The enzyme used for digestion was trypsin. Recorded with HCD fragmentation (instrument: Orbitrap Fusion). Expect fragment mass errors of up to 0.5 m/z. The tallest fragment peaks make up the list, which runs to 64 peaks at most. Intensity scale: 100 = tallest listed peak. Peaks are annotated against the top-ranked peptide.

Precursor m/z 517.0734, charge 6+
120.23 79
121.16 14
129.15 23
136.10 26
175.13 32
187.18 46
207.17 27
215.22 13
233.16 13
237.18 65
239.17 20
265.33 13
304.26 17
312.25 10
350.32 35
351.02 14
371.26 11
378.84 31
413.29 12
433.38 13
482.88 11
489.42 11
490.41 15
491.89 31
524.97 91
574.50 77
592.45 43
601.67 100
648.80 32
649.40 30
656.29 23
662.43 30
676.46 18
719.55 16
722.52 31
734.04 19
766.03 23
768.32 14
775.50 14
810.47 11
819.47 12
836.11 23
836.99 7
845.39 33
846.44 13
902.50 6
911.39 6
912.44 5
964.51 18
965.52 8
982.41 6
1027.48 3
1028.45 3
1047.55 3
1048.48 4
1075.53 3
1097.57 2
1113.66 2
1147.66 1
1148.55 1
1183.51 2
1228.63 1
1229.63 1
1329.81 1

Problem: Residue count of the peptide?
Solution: The peptide is 30 residues long.

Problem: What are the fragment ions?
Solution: Imm-F (120.23); y1+ (175.13); y3++ (207.17); b2+ (239.17); y2+ (312.25); y3+ (413.29); y10++ (491.89); b10++ (524.97); b11++ (574.50); y12++ (592.45); b17+++ (601.67); y13++ (648.80); b13++ (676.46); y21+++ or y14++ (722.52); b14++ (734.04); y15++ (766.03); b15-H2O++ (775.50); b7+ (819.47); y9+ (845.39); y9+ M+1 (846.44); y18++ (902.50); y10-H2O+ (964.51); y10+ (982.41); b10+ (1048.48); b11+ (1147.66); b11+ M+1 (1148.55); y12+ (1183.51)

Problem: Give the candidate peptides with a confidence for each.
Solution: HTMHVGRGGDVFGDTSFLSNHGGSSGSTHR
Confidence: high, 99%

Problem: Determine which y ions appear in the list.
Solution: y1, y2, y3, y9, y10, y12, y13, y15 and y18.

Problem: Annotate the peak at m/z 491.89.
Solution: m/z: 491.89 | Ion: y10++ | Description: the last 10 residues (HGGSSGSTHR), charge 2+